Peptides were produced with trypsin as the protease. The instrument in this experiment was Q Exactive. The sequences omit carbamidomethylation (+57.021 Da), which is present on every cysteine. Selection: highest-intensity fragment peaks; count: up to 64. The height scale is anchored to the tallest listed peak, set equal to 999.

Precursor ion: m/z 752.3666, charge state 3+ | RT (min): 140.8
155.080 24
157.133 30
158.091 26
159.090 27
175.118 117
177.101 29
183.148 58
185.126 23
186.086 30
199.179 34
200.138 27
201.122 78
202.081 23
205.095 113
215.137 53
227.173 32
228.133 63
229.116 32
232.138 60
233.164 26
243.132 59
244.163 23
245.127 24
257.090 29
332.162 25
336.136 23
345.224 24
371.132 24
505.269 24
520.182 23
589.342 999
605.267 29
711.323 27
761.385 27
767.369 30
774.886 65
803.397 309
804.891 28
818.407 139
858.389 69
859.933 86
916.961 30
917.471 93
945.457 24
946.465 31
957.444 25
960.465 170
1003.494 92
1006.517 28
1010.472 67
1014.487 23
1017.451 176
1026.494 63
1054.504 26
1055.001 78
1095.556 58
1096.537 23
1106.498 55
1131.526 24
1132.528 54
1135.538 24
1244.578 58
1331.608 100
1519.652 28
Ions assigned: none made
Proposed sequence: unidentified